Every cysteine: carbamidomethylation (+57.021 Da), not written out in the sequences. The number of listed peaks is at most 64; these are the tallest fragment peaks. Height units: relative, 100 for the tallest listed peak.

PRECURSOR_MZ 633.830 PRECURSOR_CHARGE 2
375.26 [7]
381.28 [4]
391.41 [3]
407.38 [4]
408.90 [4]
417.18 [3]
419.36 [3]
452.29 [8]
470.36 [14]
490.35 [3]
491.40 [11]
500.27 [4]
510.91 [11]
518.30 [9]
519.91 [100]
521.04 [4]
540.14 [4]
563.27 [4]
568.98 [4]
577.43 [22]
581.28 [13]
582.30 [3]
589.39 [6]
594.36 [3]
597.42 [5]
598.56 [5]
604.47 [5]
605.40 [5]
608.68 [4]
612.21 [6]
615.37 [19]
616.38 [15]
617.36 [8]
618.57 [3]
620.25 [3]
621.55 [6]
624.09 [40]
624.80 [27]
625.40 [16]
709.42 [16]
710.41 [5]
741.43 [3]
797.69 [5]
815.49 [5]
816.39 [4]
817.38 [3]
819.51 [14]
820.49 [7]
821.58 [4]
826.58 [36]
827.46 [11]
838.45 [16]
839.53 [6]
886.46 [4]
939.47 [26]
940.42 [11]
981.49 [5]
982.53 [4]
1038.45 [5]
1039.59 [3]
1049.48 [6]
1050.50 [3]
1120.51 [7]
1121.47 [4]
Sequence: LDVTEKEAYAK
Confidence in the match: 0.99
Modified residues: none; Matched intensity: 51%; Precursor neutral mass: 1265.645 Da
Matched peaks: y3 = 381.28; y4 = 452.29; y5 = 581.28; y6 = 709.42; y7 = 838.45; y8 = 939.47; y8 2+ = 470.36; y9 = 1038.45; y9 2+ = 519.91; y10 2+ = 577.43; b7 = 815.49; b8 = 886.46; b9 = 1049.48; b10 = 1120.51; y5-H2O = 563.27; y9-H2O 2+ = 510.91; precursor-H2O 2+ = 624.80; y5 isotope = 582.30; y6 isotope = 710.41; y7 isotope = 839.53; y8 isotope = 940.42; y9 isotope = 1039.59; b9 isotope = 1050.50; b10 isotope = 1121.47

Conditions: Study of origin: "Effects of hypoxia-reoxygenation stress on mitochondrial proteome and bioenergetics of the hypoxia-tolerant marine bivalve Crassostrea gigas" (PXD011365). Organism(s): Magallana gigas. Sample conditions: material: gill mitochondria; extract: phosphoprotein-enriched mitochondrial proteins. The enzyme used for digestion was trypsin. Note that fragmentation was by CID. Expect fragment mass errors of up to 0.5 m/z.